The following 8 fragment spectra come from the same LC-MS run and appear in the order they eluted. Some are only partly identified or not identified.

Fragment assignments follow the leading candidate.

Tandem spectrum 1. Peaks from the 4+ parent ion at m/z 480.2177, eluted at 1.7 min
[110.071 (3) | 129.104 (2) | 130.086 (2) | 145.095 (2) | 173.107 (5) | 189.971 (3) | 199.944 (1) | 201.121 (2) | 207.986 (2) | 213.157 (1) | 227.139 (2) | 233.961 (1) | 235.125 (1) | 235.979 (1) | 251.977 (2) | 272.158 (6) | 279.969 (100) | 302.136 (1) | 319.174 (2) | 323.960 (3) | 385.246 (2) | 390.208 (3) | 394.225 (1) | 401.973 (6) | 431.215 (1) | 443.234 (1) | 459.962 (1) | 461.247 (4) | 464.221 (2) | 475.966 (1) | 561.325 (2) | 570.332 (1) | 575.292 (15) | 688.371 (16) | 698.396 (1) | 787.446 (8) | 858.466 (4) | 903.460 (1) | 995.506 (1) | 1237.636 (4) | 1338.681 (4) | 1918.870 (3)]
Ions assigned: y5 = 561.325, y6 +H = 698.396, y1-H2O = 129.104, y1-NH3 = 130.086, y5-H2O(2+) = 272.158, precursor-CH4SO(4+) = 464.221, precursor-NH3(4+) = 475.966, imm(H) = 110.071
Ranking: {"M(+15.99)NFSHGTHEYHAETIK": "about even"}
Likely also present: TAVINAASGR, 2+, precursor 480.26. Ions: y3 = 319.174, b4 = 385.246, y4 = 390.208, y5 = 461.247, y6 = 575.292, y7 = 688.371, y8 = 787.446

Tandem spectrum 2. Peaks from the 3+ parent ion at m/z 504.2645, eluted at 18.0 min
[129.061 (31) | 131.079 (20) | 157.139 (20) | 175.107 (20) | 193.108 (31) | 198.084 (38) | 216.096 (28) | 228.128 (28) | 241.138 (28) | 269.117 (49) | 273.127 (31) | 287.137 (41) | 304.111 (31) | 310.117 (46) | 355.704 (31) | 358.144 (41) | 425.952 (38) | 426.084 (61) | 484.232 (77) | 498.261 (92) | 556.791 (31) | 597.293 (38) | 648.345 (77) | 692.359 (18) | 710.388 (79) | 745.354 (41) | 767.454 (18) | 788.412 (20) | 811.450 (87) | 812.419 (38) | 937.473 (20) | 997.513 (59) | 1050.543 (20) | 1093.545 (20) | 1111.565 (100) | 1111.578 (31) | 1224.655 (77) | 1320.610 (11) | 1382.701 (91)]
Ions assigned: y4 = 484.232, y6 +LI = 710.388, y6(2+) = 355.704, y7 +T = 811.450, y8 +W = 997.513, y9 +N = 1111.565, y10 +I = 1224.655, y11(2+) +A = 648.345, y12 +S = 1382.701, b3 +GAS = 216.096, b4 +A = 287.137, y9-H2O = 1093.545, b3-H2O = 198.084, precursor-H2O(3+) = 498.261, int(HGD) = 310.117
Ranking: {"GASAINWTLIHGDR": "almost certain"}
Mods: none
Backbone bonds with an ion: 8 of 13
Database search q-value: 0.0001

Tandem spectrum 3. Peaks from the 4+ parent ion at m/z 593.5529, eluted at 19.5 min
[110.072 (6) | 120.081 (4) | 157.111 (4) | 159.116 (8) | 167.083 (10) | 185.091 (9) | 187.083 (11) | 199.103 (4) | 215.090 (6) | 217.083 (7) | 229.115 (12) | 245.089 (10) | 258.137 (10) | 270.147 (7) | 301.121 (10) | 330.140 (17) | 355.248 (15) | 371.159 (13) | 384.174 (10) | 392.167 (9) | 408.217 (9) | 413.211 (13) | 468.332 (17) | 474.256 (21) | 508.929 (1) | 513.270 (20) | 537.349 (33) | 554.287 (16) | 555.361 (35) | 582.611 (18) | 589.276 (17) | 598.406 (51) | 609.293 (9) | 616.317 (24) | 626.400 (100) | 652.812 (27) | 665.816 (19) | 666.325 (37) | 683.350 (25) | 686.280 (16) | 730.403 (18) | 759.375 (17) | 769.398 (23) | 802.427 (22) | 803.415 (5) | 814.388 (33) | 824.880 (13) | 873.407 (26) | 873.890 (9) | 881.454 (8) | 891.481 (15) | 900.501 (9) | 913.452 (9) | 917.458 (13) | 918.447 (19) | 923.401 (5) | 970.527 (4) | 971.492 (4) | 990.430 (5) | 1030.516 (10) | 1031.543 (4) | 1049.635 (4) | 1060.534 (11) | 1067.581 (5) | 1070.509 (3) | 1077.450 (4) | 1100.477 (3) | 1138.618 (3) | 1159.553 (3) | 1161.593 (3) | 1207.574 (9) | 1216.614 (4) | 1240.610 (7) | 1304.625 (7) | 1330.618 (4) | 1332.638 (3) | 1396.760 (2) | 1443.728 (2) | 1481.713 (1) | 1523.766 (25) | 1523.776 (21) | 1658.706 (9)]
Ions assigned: y3 +HEK = 413.211, y6 +GVN = 683.350, y7 +M = 814.388, y8 +V = 913.452, y9 +F = 1060.534, y10 +M(+15.99) = 1207.574, y11 +P = 1304.625, y11(2+) = 652.812, y15(2+) = 824.880, y16(2+) +P = 873.407, y16(3+) = 582.611, b3 +RVV = 355.248, b4 +I = 468.332, b5 +S = 555.361, b6 +A = 626.400, b11 = 1067.581, y5-NH3 = 609.293, y6-NH3 = 666.325, b2-NH3(2+) = 120.081, b5-H2O = 537.349, b19-NH3(2+) = 971.492, a6 = 598.406, int(PS-H2O) = 167.083, int(PS) = 185.091, int(PSAD) = 371.159, int(PM(+15.99)F) = 392.167, imm(H) = 110.072
Ranking: {"RVVISAPSADAPM(+15.99)FVMGVNHEK": "almost certain"}
Mods: oxidation on M13
Backbone bonds with an ion: 12 of 21
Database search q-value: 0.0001

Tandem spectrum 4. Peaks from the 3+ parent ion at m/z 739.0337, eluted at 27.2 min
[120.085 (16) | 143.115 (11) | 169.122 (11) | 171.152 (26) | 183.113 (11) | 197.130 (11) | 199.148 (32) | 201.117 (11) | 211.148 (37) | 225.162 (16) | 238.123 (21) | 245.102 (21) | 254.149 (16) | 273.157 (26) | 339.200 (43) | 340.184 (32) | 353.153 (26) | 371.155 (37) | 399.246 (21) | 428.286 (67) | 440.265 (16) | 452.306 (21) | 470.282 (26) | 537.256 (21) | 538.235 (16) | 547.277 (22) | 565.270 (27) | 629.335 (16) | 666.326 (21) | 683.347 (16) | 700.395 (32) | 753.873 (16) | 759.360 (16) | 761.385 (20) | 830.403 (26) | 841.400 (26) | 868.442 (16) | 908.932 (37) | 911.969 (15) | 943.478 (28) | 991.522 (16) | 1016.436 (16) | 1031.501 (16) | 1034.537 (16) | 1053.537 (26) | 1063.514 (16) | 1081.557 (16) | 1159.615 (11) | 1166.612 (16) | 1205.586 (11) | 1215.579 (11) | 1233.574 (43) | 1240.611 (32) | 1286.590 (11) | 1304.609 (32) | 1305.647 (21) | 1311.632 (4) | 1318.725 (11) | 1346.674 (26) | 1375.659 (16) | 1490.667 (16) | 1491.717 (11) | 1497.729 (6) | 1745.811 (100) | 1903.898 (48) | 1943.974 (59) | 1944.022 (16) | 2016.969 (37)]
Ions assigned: y6 = 683.347, y7 +M(+15.99) = 830.403, y11 = 1304.609, y12 +A = 1375.659, y13 +D = 1490.667, y16 +PSA = 1745.811, y17(2+) +A = 908.932, y18 +S = 1903.898, y19 +I = 2016.969, b2 +VV = 199.148, y6-NH3 = 666.326, y11-H2O = 1286.590, y14-CH4SO = 1497.729, a2 = 171.152, imm(F) = 120.085
Ranking: {"VVISAPSADAPMFVM(+15.99)GVNHEK": "highly likely"}
Mods: oxidation on M15
Backbone bonds with an ion: 9 of 20

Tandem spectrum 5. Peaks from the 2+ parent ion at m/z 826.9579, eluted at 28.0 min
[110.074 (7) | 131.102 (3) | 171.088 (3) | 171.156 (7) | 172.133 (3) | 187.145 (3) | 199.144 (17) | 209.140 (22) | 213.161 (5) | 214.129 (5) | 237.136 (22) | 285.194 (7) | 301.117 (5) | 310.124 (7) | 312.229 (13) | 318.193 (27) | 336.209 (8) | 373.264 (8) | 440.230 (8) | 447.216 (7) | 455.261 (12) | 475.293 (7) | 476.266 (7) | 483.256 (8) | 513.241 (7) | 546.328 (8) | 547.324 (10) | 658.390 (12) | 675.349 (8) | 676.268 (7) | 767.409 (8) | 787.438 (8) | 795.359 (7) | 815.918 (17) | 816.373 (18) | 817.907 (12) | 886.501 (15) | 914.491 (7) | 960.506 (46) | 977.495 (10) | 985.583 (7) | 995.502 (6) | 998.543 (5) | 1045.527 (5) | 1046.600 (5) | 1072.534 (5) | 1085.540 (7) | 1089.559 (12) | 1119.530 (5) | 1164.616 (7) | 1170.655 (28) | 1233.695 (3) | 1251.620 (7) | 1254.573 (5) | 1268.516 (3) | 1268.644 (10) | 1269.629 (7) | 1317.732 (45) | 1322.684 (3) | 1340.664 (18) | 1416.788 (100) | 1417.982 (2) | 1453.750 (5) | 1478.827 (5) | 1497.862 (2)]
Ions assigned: y3 +VVR = 373.264, y6 +GLD = 658.390, y7 +E = 787.438, y8 +V = 886.501, y9 +V = 985.583, y11 +GQ = 1170.655, y12 +F = 1317.732, y13 +V = 1416.788, b2 +HV = 237.136, b3 +V = 336.209, b7 = 767.409, b14 = 1478.827, y14-H2O = 1497.862, b3-H2O = 318.193, a2 = 209.140, int(VV) = 199.144, imm(H) = 110.074
Ranking: {"HVVFGQVVEGLDVVR": "almost certain"}
Mods: none
Backbone bonds with an ion: 9 of 14
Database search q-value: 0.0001

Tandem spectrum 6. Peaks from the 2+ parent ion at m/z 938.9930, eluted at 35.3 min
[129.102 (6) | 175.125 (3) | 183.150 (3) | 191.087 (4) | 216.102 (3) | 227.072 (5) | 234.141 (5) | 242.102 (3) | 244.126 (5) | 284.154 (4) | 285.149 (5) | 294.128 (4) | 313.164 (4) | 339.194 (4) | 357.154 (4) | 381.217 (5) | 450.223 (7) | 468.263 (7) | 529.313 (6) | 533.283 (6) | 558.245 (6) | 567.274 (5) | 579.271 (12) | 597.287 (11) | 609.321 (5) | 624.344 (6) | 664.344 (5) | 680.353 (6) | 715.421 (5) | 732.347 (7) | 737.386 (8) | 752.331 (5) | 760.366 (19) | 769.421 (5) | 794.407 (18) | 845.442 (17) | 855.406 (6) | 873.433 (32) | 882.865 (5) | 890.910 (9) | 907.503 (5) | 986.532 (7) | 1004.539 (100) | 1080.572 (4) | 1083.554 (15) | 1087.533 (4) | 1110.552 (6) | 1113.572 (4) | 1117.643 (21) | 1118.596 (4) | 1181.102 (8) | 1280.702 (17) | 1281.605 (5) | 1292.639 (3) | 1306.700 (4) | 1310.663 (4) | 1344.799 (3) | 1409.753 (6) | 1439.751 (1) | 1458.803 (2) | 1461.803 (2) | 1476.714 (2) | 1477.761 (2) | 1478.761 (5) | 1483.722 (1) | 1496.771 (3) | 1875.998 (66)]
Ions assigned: y2 +SK = 234.141, y3 +F = 381.217, y5 +GE = 567.274, y6 +L = 680.353, y7 +G = 737.386, y8 +G = 794.407, y9 +I = 907.503, y10 +P = 1004.539, y11 +L = 1117.643, y12 +Y = 1280.702, y13 +E = 1409.753, y14(2+) +K = 769.421, b5 = 597.287, b6 +Y = 760.366, b7 +L = 873.433, b9 +PI = 1083.554, b14 = 1496.771, y1-H2O = 129.102, y10-H2O = 986.532, b5-H2O = 579.271, b9-H2O(2+) = 533.283, b14-H2O = 1478.761, a7 = 845.442
Ranking: {"(-17.03)-QLDKEYLPIGGLGEFSK": "almost certain"}
Mods: cyclisation to pyroglutamate on the N-terminus
Backbone bonds with an ion: 12 of 16
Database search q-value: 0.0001

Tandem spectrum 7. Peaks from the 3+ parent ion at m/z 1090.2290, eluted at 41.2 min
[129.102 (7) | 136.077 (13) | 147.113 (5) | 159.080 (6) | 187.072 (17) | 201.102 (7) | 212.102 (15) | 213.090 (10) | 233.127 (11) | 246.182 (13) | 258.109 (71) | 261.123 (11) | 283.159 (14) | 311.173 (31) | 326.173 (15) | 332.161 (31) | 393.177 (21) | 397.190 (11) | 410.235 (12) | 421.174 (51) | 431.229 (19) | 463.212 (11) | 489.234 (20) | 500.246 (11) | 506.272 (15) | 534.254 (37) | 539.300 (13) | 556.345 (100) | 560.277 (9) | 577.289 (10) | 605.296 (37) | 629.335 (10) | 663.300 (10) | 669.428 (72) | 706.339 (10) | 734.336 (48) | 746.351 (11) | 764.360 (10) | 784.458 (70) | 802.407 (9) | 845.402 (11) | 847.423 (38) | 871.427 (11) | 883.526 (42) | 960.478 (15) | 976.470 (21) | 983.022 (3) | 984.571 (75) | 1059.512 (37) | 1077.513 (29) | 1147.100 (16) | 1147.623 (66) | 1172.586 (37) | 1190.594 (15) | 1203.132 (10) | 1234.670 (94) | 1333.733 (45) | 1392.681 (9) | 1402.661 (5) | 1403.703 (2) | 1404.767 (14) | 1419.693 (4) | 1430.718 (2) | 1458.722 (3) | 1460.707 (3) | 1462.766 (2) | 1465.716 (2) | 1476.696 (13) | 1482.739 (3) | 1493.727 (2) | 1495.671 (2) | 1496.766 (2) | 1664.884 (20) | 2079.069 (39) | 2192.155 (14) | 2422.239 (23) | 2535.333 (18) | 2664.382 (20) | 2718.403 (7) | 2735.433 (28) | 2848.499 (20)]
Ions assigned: y1 +K = 147.113, y2 +V = 246.182, y5 +PNV = 556.345, y6 +L = 669.428, y7 +D = 784.458, y8 +V = 883.526, y9 +T = 984.571, y10 +Y = 1147.623, y11 +S = 1234.670, y12 +V = 1333.733, y13 +A = 1404.767, y15 +PY = 1664.884, y19 = 2079.069, y20 +L = 2192.155, y21(2+) +T = 1147.100, y22 +E = 2422.239, y23 +L = 2535.333, y24 +E = 2664.382, y25 +A = 2735.433, y26 +L = 2848.499, b2 +DA = 187.072, b3 +A = 258.109, b4 +Y = 421.174, b5 +L = 534.254, b6 +A = 605.296, b7 +E = 734.336, b8 +L = 847.423, b9 +E = 976.470, b10 +T = 1077.513, b11 +L = 1190.594, b14 +DNG = 1476.696, y1-H2O = 129.102, y22-NH3(2+) = 1203.132, y25-NH3 = 2718.403, b10-H2O = 1059.512, b11-H2O = 1172.586, b13-NH3 = 1402.661, a4 = 393.177, a7 = 706.339, int(PN) = 212.102, int(PY-CO) = 233.127, int(PY) = 261.123, int(PNV) = 311.173, int(DLP) = 326.173, int(PYA) = 332.161, int(PYAV) = 431.229, imm(Y) = 136.077
Ranking: {"DAAYLAELETLDNGKPYAVSYTVDLPNVVK": "almost certain"}
Mods: none
Backbone bonds with an ion: 23 of 29
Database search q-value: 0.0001

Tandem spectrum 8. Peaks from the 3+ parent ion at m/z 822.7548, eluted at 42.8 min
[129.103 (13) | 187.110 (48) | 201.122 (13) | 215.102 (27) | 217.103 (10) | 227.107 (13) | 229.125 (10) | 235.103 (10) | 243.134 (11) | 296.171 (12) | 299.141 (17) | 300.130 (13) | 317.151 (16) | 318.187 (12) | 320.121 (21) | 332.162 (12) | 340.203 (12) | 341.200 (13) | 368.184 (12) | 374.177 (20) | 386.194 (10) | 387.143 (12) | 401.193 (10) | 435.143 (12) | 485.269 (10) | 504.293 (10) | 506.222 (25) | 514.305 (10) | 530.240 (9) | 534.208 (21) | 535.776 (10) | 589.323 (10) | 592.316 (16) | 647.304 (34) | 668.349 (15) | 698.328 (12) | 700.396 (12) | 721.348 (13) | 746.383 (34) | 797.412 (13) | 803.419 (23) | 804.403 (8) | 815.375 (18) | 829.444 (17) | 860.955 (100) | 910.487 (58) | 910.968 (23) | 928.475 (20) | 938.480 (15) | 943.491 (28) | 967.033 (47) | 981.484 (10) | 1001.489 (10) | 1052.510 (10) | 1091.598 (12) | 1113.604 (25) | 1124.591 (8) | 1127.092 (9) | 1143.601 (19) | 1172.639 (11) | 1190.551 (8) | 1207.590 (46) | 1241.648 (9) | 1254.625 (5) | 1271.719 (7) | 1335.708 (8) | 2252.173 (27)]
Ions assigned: y5 = 592.316, y6 +E = 721.348, y10 = 1207.590, y11 +K = 1335.708, y11(2+) = 668.349, y16(2+) = 860.955, y17(2+) +V = 910.487, y18(2+) +L = 967.033, y21 +DGF = 2252.173, b2 +DV = 215.102, b6 = 647.304, b7 +V = 746.383, y1-H2O = 129.103, y2-NH3 = 201.122, y10-CH4SO = 1143.601, b13-H2O = 1241.648, a2 = 187.110, int(IE) = 243.134
Ranking: {"DVDGFLVGGASLKPEFIEIM(+15.99)NAK": "highly likely"}
Mods: oxidation on M20
Backbone bonds with an ion: 8 of 22
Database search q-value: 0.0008

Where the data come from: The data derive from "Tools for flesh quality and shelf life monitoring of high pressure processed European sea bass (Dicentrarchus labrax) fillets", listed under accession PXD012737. The sample is from Dicentrarchus labrax. The study tests how high pressure processing (600 MPa, 25 °C, 5 min) affects the quality and shelf life of European sea bass fillets stored at 2 °C, compared with unprocessed control fillets. Label-free SWATH-MS proteomics was run on pooled myofibrillar and sarcoplasmic protein extracts from control and processed fillets after short-term and long-term storage. Myofibrillar (Tris/DTT/SDS) or sarcoplasmic (Tris) muscle extracts, acrylamide alkylation, short-GeLC in-gel trypsin digestion, C18 cleanup; nanoLC ChromXP C18 45 min gradient, TripleTOF 5600, IDA library of pooled mixture then SWATH per pool. Conditions of this sample: run type: pooled QC. Proteolysis was carried out with trypsin. Acquired on TripleTOF 5600.